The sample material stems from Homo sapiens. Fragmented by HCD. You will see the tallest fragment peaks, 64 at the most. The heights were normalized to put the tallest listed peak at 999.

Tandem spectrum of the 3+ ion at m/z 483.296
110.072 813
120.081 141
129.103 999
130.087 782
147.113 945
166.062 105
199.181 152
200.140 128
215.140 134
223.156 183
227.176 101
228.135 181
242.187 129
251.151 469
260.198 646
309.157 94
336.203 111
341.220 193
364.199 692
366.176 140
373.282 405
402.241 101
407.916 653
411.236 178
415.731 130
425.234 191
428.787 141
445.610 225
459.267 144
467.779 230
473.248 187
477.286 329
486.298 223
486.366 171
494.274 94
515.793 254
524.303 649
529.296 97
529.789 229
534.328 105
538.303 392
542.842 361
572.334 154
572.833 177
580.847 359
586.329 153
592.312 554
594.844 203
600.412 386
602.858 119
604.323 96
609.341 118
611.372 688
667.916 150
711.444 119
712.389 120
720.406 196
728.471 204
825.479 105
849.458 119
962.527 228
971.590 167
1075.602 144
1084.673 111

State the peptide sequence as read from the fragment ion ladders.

Since the precursor at m/z 483.296 has charge 3+, its neutral mass is 1446.866 Da.

Reading from the C-terminal end, the y series starts at water plus a proton (19.018):
y1 147.113: +128.095 = K
y2 260.198: +113.085 = L/I
y3 373.282: +113.084 = L/I
y4 486.366: +113.084 = L/I
y5 600.412: +114.046 = N
y6 728.471: +128.059 = Q
y8 971.590: +243.119 = perhaps D + K, or G + W, or R + S (order unknown)
y9 1084.673: +113.083 = L/I
From the last y ion to the intact peptide (MH+): 363.20 = a stretch of undetermined residues

From a start of one proton (1.007), the b ions read from the N-terminal end:
b ion 364.199: +363.192 = a stretch of undetermined residues
b ion 477.286: +113.087 = L/I
b ion 592.312: +115.026 = D
b ion 720.406: +128.094 = K
b ion 1075.602: +355.196 = a stretch of undetermined residues
From the last b ion up to MH+ less water: 354.26 = a stretch of undetermined residues

Result: [363.192 Da]LDKQNLLLK, incomplete where a mass is shown. Mass does not tell L from I, so L stands for either.

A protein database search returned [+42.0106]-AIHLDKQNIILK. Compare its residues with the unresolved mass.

The gap of 363.192 is [+42.0106]-AIH, calculated 363.191.
The whole peptide comes to 1446.856 Da, against 1446.866 measured.

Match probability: 0.99
Peaks accounted for:
| m/z | ion |
|---|---|
| 110.072 | H immonium |
| 129.103 | y1-H2O+ |
| 130.087 | y1-NH3+ |
| 147.113 | y1+ |
| 199.181 | internal II-CO |
| 200.140 | internal NI-CO |
| 223.156 | internal IH-CO |
| 227.176 | internal II |
| 228.135 | internal NI |
| 242.187 | y2-H2O+ |
| 251.151 | internal IH |
| 260.198 | y2+ |
| 336.203 | a3+ |
| 341.220 | internal NII |
| 364.199 | b3+ |
| 366.176 | internal HLD |
| 373.282 | y3+ |
| 407.916 | y10+++ |
| 415.731 | b7-H2O++ |
| 428.787 | y7++ |
| 445.610 | y11+++ |
| 459.267 | b4-H2O+ |
| 473.248 | b8-NH3++ |
| 477.286 | b4+ |
| 486.298 | y8++ |
| 486.366 | y4+ |
| 494.274 | internal HLDK |
| 529.296 | b9-H2O++ |
| 529.789 | b9-NH3++ |
| 534.328 | y9-NH3++ |
| 538.303 | b9++ |
| 542.842 | y9++ |
| 586.329 | b10-NH3++ |
| 592.312 | b5+ |
| 594.844 | b10++ |
| 600.412 | y5+ |
| 602.858 | y10-NH3++ |
| 611.372 | y10++ |
| 667.916 | y11++ |
| 711.444 | y6-NH3+ |
| 720.406 | b6+ |
| 728.471 | y6+ |
| 971.590 | y8+ |
| 1075.602 | b9+ |
| 1084.673 | y9+ |